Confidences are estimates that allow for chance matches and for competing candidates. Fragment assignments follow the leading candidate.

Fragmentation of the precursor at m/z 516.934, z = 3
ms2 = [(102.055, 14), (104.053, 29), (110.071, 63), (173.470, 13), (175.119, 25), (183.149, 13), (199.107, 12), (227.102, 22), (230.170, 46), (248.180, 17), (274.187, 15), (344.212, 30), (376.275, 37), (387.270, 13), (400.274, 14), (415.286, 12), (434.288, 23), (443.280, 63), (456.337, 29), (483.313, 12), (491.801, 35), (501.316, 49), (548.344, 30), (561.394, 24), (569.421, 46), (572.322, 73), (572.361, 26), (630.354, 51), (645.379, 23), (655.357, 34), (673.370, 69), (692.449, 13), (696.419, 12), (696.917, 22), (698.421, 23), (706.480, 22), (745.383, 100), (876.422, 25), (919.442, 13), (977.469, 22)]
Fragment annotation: y1 = 175.119, y2 = 274.187, y3 = 387.270, y4 = 501.316, y5 = 630.354, y6 = 745.383, y7 = 876.422, y8 = 977.469, b1 = 344.212, b2 = 443.280, b3 = 572.322, b4 = 673.370, b6 = 919.442, b4-H2O = 655.357, a2 = 415.286, a4 = 645.379, imm E = 102.055, imm M = 104.053, tag ion = 230.170
Peptide candidates: {"(+229.16)-NVETMDENLVR": 0.99}
Elemental formula: C61[13C]4H110N17[15N]O23S
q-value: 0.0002
Taxon: Chaetomium thermophilum
Observed mass: 1547.780 Da
Residues the ladder does not order: none

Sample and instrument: Sample: Thermochaetoides thermophila. Experimental condition: strain: CGMCC 3.17990; material: mycelium; medium: CCM medium; time: 3 days growth; temperature: 30, 50 and 55 °C mixed in one TMT set; fraction: 3. Enzyme: trypsin. Which instrument and fragmentation? Q Exactive Plus and HCD.